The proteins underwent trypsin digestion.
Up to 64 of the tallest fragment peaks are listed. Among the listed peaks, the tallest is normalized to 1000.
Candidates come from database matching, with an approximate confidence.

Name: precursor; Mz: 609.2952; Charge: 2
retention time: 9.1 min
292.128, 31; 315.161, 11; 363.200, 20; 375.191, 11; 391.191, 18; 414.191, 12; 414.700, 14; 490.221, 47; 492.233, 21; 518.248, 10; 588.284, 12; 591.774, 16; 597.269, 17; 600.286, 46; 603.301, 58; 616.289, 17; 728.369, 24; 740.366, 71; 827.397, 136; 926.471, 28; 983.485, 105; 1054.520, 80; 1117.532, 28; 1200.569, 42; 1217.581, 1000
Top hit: YAGVSHIDAER, 99%
Chemical formula: C52H80N16O18
Calculated monoisotopic mass: 1216.5836 Da
Precursor mass error: -6.4 ppm
Residues the ladder does not order: A9-R11
Annotated peaks: 292.128 b3 | 363.200 a4 | 375.191 y3 | 391.191 b4 | 490.221 y4 | 597.269 b6-H2O | 600.286 p-H2O²⁺ | 603.301 y5 | 728.369 b7 | 740.366 y6 | 827.397 y7 | 926.471 y8 | 983.485 y9 | 1054.520 y10 | 1217.581 p